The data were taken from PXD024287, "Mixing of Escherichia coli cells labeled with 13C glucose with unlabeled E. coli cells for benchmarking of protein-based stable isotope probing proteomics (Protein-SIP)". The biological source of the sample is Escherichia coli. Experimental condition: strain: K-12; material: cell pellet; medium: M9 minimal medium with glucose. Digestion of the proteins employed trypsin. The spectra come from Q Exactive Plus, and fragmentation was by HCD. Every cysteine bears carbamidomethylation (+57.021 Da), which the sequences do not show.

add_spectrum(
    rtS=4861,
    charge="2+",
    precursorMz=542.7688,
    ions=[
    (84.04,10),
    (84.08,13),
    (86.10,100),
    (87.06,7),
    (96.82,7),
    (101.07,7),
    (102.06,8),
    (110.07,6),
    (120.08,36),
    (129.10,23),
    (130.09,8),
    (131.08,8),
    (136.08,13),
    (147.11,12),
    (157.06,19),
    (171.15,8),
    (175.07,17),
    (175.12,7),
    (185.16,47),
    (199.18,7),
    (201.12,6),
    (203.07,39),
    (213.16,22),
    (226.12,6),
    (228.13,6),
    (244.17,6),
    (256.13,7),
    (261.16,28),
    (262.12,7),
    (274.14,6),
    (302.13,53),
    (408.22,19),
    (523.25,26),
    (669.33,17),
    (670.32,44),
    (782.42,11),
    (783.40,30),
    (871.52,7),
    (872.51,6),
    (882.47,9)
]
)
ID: SDVLFN[Deamidated]FNK
Reliability: secure
Modifications: deamidation on N6 | Mass error: -0.6 ppm | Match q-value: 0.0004 | Taxon: Escherichia coli | Measured neutral mass: 1083.523 Da | Order not shown by the fragments: S1-D2
Explained peaks:
| m/z | ion |
|---|---|
| 84.08 | immonium K-NH3 |
| 86.10 | immonium L/I |
| 87.06 | immonium N |
| 120.08 | immonium F |
| 129.10 | y_1-H2O |
| 130.09 | y_1-NH3 |
| 147.11 | y_1 |
| 175.07 | a_2 |
| 185.16 | int. VL-CO |
| 203.07 | b_2 |
| 213.16 | int. VL |
| 261.16 | y_2 |
| 262.12 | int. FN |
| 274.14 | a_3 |
| 302.13 | b_3 |
| 408.22 | y_3 |
| 523.25 | y_4 |
| 670.32 | y_5 |
| 783.40 | y_6 |
| 882.47 | y_7 |